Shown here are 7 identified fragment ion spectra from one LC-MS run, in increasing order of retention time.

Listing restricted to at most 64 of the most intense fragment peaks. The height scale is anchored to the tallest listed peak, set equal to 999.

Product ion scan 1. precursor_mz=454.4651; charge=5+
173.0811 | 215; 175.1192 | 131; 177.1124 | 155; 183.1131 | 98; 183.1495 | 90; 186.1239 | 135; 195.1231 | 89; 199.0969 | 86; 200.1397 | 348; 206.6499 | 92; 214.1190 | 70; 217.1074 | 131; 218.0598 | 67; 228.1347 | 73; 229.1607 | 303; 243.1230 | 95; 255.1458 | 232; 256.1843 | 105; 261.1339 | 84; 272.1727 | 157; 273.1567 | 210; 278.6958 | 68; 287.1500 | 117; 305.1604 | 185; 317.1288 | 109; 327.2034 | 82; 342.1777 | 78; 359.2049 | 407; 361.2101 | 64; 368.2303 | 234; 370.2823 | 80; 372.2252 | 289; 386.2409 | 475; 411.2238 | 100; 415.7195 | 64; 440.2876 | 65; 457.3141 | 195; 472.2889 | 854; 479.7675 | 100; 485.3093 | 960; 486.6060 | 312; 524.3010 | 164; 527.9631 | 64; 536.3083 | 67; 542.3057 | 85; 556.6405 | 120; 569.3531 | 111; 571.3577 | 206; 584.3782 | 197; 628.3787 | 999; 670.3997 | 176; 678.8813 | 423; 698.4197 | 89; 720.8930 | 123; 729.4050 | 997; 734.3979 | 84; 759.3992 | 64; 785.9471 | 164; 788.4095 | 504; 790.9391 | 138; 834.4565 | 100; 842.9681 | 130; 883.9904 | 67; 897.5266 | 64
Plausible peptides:
- SGKIVVNLTGRLNKC(+57.02)GVISPR | high, 99%
Calculated monoisotopic mass: 2267.2896 Da; Error: -0.2 ppm; Share of listed intensity explained: 69%; Bond coverage: 14 of 20; Species: Drosophila melanogaster; Neutral mass: 2267.289 Da
Ions assigned:
| m/z | ion |
|---|---|
| 175.1192 | y1+ |
| 272.1727 | y2+ |
| 359.2049 | y3+ |
| 472.2889 | y4+ |
| 571.3577 | y5+ |
| 628.3787 | y6+ |
| 788.4095 | y7+ |
| 678.8813 | y12++ |
| 729.4050 | y13++ |
| 486.6060 | y13+++ |
| 785.9471 | y14++ |
| 524.3010 | y14+++ |
| 842.9681 | y15++ |
| 273.1567 | b3+ |
| 386.2409 | b4+ |
| 485.3093 | b5+ |
| 584.3782 | b6+ |
| 698.4197 | b7+ |
| 342.1777 | y3-NH3+ |
| 228.1347 | y4-NH3++ |
| 720.8930 | y13-NH3++ |
| 834.4565 | y15-NH3++ |
| 883.9904 | y16-NH3++ |
| 255.1458 | b3-H2O+ |
| 368.2303 | b4-H2O+ |
| 457.3141 | a5+ |
| 186.1239 | int(GK) |
| 214.1190 | int(VN) |
| 218.0598 | int(C(+57.02)G) |
| 317.1288 | int(C(+57.02)GV) |
| 327.2034 | int(VNL) |

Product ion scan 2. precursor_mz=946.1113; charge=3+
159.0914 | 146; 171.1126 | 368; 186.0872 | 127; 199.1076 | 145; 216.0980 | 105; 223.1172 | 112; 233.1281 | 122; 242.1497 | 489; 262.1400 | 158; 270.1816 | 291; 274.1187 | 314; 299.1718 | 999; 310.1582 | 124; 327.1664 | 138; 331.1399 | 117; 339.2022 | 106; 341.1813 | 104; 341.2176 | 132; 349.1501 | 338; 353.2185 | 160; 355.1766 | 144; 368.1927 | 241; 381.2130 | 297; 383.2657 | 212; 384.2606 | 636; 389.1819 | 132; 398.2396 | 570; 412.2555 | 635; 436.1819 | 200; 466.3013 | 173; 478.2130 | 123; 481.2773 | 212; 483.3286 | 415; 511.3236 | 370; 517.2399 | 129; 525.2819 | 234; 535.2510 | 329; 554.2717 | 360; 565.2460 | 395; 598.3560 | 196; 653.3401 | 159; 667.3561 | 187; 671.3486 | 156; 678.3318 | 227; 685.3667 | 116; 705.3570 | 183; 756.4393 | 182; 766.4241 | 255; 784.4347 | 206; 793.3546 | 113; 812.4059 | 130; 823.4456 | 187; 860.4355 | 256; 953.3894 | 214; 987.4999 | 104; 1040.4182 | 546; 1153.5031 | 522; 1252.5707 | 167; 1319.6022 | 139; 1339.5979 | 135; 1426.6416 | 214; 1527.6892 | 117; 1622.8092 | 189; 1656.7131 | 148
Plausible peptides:
- TPYGASIFQSKETSSVLSC(+57.02)DISTDDK | high, 99%
Calculated monoisotopic mass: 2835.3120 Da; Error: +0.0 ppm; Share of listed intensity explained: 28%; Bond coverage: 14 of 25; Neutral mass: 2835.312 Da
Ions assigned:
| m/z | ion |
|---|---|
| 262.1400 | y2+ |
| 478.2130 | y4+ |
| 565.2460 | y5+ |
| 678.3318 | y6+ |
| 793.3546 | y7+ |
| 953.3894 | y8+ |
| 1040.4182 | y9+ |
| 1153.5031 | y10+ |
| 1252.5707 | y11+ |
| 1339.5979 | y12+ |
| 1426.6416 | y13+ |
| 1527.6892 | y14+ |
| 1656.7131 | y15+ |
| 1319.6022 | y24++ |
| 199.1076 | b2+ |
| 274.1187 | y5-H2O++ |
| 171.1126 | a2+ |
| 216.0980 | int(GAS) |
| 389.1819 | int(PYGA) |

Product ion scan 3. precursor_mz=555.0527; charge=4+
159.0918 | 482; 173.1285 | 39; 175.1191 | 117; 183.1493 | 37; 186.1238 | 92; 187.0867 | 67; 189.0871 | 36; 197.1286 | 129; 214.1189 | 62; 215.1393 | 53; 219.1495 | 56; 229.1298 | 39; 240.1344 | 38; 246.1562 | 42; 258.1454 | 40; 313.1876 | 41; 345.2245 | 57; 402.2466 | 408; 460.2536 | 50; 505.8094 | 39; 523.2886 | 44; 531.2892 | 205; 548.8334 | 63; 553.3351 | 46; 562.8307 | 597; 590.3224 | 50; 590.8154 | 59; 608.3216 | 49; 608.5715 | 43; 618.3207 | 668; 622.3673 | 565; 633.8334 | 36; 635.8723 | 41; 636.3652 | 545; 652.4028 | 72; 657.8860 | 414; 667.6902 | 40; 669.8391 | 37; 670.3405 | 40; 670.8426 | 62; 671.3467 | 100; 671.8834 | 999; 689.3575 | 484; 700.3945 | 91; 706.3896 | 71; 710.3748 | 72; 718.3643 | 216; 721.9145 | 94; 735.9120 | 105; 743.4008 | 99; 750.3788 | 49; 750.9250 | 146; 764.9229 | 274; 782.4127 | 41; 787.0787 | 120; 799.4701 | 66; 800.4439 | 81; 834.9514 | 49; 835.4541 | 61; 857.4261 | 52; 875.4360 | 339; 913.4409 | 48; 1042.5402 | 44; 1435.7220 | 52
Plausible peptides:
- LRALRLETGNFAWASEGVAR | high, 99%
Calculated monoisotopic mass: 2216.1814 Da; Error: +0.1 ppm; Share of listed intensity explained: 61%; Bond coverage: 11 of 19; Species: Drosophila melanogaster; Neutral mass: 2216.182 Da
Ions assigned:
| m/z | ion |
|---|---|
| 175.1191 | y1+ |
| 246.1562 | y2+ |
| 345.2245 | y3+ |
| 402.2466 | y4+ |
| 531.2892 | y5+ |
| 618.3207 | y6+ |
| 689.3575 | y7+ |
| 875.4360 | y8+ |
| 505.8094 | b9++ |
| 562.8307 | b10++ |
| 636.3652 | b11++ |
| 671.8834 | b12++ |
| 764.9229 | b13++ |
| 800.4439 | b14++ |
| 229.1298 | y2-NH3+ |
| 671.3467 | y7-H2O+ |
| 857.4261 | y8-H2O+ |
| 219.1495 | b4-NH3++ |
| 834.9514 | b15-H2O++ |
| 159.0918 | W immonium |
| 835.4541 | b15-H2O++ isotope |
Probable co-eluting peptide: VKVEPVFVNVVKPPAEKYFVNENK, 5+, precursor 555.51. Ions: b5+ 553.3351, b6+ 652.4028, y6+ 750.3788, b7+ 799.4701, y7+ 913.4409, y12+ 1435.7220

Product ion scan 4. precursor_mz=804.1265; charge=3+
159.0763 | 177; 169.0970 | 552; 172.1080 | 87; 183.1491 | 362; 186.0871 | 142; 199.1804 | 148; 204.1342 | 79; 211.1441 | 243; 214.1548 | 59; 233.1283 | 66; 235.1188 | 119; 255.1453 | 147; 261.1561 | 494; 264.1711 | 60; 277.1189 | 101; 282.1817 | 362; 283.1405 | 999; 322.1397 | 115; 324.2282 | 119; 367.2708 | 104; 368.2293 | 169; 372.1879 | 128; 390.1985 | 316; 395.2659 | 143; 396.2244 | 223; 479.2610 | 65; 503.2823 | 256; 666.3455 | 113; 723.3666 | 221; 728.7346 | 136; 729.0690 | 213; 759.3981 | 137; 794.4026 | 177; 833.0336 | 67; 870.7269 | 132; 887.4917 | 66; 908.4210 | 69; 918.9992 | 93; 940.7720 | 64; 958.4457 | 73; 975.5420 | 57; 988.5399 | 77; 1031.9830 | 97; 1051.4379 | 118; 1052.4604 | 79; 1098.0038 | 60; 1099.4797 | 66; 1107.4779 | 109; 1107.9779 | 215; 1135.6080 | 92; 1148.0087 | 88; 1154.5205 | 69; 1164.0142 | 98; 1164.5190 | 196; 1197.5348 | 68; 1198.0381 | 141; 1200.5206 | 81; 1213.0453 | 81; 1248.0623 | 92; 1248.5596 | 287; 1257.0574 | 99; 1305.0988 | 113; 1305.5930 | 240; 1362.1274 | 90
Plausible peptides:
- LLPHIKGNVGFVFTKGDLAEVR | fairly high, 90%
Calculated monoisotopic mass: 2409.3532 Da; Error: +1.8 ppm; Share of listed intensity explained: 11%; Bond coverage: 8 of 21; Species: Drosophila melanogaster; Neutral mass: 2409.358 Da
Ions assigned:
| m/z | ion |
|---|---|
| 759.3981 | y7+ |
| 887.4917 | y8+ |
| 988.5399 | y9+ |
| 1135.6080 | y10+ |
| 918.9992 | y17++ |
| 975.5420 | y18++ |
| 728.7346 | y20+++ |
| 324.2282 | b3+ |
| 199.1804 | a2+ |
| 729.0690 | y20+++ isotope |

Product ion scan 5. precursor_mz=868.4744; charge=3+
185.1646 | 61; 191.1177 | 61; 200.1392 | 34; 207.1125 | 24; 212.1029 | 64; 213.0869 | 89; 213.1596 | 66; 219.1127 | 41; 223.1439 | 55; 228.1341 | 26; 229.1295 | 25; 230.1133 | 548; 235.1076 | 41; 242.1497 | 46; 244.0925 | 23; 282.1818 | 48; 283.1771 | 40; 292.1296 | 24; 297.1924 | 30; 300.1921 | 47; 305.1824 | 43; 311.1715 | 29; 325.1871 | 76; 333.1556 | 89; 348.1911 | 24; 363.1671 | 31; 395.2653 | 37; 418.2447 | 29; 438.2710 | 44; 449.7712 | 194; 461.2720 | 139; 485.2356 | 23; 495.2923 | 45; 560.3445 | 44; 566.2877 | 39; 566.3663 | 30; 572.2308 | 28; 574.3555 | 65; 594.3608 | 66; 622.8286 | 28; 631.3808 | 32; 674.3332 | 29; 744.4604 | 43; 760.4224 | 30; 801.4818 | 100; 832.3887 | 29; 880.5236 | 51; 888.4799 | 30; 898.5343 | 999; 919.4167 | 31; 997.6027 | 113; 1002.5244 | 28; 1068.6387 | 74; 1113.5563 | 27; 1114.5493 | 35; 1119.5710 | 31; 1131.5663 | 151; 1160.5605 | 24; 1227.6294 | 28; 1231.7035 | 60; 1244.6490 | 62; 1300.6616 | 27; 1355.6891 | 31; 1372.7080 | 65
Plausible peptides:
- IVSLFAEQNELQYAVPGGLIGVGTK | high, 99%
Calculated monoisotopic mass: 2602.4007 Da; Error: +0.3 ppm; Share of listed intensity explained: 72%; Bond coverage: 18 of 24; Species: Drosophila melanogaster; Neutral mass: 2602.401 Da
Ions assigned:
| m/z | ion |
|---|---|
| 305.1824 | y3+ |
| 461.2720 | y5+ |
| 574.3555 | y6+ |
| 744.4604 | y8+ |
| 801.4818 | y9+ |
| 898.5343 | y10+ |
| 449.7712 | y10++ |
| 997.6027 | y11+ |
| 1068.6387 | y12+ |
| 1231.7035 | y13+ |
| 213.1596 | b2+ |
| 300.1921 | b3+ |
| 560.3445 | b5+ |
| 631.3808 | b6+ |
| 760.4224 | b7+ |
| 888.4799 | b8+ |
| 1002.5244 | b9+ |
| 1131.5663 | b10+ |
| 1244.6490 | b11+ |
| 1372.7080 | b12+ |
| 880.5236 | y10-H2O+ |
| 282.1818 | b3-H2O+ |
| 395.2653 | b4-H2O+ |
| 1113.5563 | b10-H2O+ |
| 1114.5493 | b10-NH3+ |
| 1227.6294 | b11-NH3+ |
| 1355.6891 | b12-NH3+ |
| 185.1646 | a2+ |
| 191.1177 | int(FA-CO) |
| 207.1125 | int(YA-CO) |
| 212.1029 | int(PGG) |
| 219.1127 | int(FA) |
| 228.1341 | int(GGL) |
| 235.1076 | int(YA) |
| 242.1497 | int(LQ) |
| 244.0925 | int(NE) |
| 292.1296 | int(QY) |
| 311.1715 | int(VPGG) |
| 325.1871 | int(AVPG) |
| 348.1911 | int(SLF) |
| 363.1671 | int(QYA) |
| 438.2710 | int(PGGLI) |
| 485.2356 | int(QNEL) |
| 495.2923 | int(PGGLIG) |

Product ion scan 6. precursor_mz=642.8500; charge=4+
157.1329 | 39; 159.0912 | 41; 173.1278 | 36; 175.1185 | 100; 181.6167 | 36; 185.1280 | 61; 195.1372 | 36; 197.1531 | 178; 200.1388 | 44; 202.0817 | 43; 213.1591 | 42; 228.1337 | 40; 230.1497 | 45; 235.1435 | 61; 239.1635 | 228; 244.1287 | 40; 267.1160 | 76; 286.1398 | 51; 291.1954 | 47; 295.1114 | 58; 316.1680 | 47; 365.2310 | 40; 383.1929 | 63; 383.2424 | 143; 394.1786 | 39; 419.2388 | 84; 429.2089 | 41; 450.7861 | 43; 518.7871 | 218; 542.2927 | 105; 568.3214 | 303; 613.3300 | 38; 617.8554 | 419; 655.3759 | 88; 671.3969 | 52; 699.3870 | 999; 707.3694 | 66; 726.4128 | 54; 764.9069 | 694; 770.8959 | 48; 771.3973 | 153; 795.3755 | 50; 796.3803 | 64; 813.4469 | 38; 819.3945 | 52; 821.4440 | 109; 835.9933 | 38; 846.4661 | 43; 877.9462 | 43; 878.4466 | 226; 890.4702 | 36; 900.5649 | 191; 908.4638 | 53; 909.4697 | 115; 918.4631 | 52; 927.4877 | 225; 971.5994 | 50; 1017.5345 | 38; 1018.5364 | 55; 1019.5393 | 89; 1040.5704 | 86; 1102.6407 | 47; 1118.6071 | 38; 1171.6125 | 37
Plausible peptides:
- DNKAIIASNIMYVVGQYPRFLR | high, 99%
Calculated monoisotopic mass: 2567.3682 Da; Error: +1.0 ppm; Share of listed intensity explained: 62%; Bond coverage: 12 of 21; Species: Drosophila melanogaster; Neutral mass: 2567.371 Da
Ions assigned:
| m/z | ion |
|---|---|
| 175.1185 | y1+ |
| 518.7871 | y8++ |
| 568.3214 | y9++ |
| 617.8554 | y10++ |
| 699.3870 | y11++ |
| 764.9069 | y12++ |
| 821.4440 | y13++ |
| 429.2089 | b4+ |
| 542.2927 | b5+ |
| 655.3759 | b6+ |
| 726.4128 | b7+ |
| 813.4469 | b8+ |
| 927.4877 | b9+ |
| 1040.5704 | b10+ |
| 1171.6125 | b11+ |
| 671.3969 | y5-NH3+ |
| 1019.5393 | y8-NH3+ |
| 1118.6071 | y9-NH3+ |
| 909.4697 | b9-H2O+ |
| 202.0817 | a2+ |
| 157.1329 | int(AI-CO) |
| 185.1280 | int(AI) |
| 200.1388 | int(KA) |
| 228.1337 | int(NI) |
| 267.1160 | int(MY-CO) |
| 295.1114 | int(MY) |
| 394.1786 | int(MYV) |

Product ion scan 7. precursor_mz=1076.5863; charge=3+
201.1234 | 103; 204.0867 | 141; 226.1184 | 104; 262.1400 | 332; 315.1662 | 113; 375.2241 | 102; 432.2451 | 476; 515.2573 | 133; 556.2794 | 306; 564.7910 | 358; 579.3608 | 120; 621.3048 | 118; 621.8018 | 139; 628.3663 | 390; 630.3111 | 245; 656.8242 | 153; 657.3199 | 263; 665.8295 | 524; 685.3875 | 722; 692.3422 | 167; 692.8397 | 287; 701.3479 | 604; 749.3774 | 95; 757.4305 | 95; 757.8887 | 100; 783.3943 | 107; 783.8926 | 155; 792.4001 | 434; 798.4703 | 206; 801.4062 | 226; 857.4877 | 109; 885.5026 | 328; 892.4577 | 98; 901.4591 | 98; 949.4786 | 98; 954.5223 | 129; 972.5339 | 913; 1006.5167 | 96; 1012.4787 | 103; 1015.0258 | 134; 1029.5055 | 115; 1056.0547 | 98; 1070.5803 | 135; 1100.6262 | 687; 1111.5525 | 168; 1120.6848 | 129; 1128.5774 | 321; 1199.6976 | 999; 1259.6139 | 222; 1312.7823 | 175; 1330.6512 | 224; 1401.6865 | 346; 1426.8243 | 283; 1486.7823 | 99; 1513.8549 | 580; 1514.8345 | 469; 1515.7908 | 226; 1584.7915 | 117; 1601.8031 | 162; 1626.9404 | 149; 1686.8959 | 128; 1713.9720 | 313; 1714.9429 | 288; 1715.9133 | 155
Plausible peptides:
- QSGASVRTQNVMAALSISNIVKSSLGPVGLDK | high, 99%
Calculated monoisotopic mass: 3226.7344 Da; Error: +0.8 ppm; Share of listed intensity explained: 87%; Bond coverage: 20 of 31; Species: Drosophila melanogaster; Neutral mass: 3226.737 Da
Ions assigned:
| m/z | ion |
|---|---|
| 262.1400 | y2+ |
| 375.2241 | y3+ |
| 432.2451 | y4+ |
| 628.3663 | y6+ |
| 685.3875 | y7+ |
| 798.4703 | y8+ |
| 885.5026 | y9+ |
| 972.5339 | y10+ |
| 1100.6262 | y11+ |
| 1199.6976 | y12+ |
| 1312.7823 | y13+ |
| 1426.8243 | y14+ |
| 1513.8549 | y15+ |
| 757.4305 | y15++ |
| 1626.9404 | y16+ |
| 1713.9720 | y17+ |
| 857.4877 | y17++ |
| 1029.5055 | b10+ |
| 515.2573 | b10++ |
| 1128.5774 | b11+ |
| 564.7910 | b11++ |
| 1259.6139 | b12+ |
| 630.3111 | b12++ |
| 1330.6512 | b13+ |
| 665.8295 | b13++ |
| 1401.6865 | b14+ |
| 701.3479 | b14++ |
| 757.8887 | b15++ |
| 1601.8031 | b16+ |
| 801.4062 | b16++ |
| 901.4591 | b18++ |
| 1015.0258 | b20++ |
| 954.5223 | y10-H2O+ |
| 1012.4787 | b10-NH3+ |
| 1111.5525 | b11-NH3+ |
| 556.2794 | b11-NH3++ |
| 621.3048 | b12-H2O++ |
| 621.8018 | b12-NH3++ |
| 656.8242 | b13-H2O++ |
| 657.3199 | b13-NH3++ |
| 692.3422 | b14-H2O++ |
| 692.8397 | b14-NH3++ |
| 749.3774 | b15-NH3++ |
| 1584.7915 | b16-NH3+ |
| 792.4001 | b16-H2O++ |
| 892.4577 | b18-H2O++ |
| 949.4786 | b19-H2O++ |
| 1006.5167 | b20-NH3++ |
| 1056.0547 | b21-NH3++ |
| 1070.5803 | parent-H2O+++ |
| 201.1234 | int(LS) |
| 315.1662 | int(ISN) |

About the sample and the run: Species: Drosophila melanogaster. Sample details: material: ovary; genotype: transgenic Zucchini-TurboID; treatment: bait: Zucchini-TurboID; extract: streptavidin-enriched biotinylated peptides. Enzyme: trypsin. Mass spectrometer: Orbitrap Eclipse. Fragmentation method: HCD.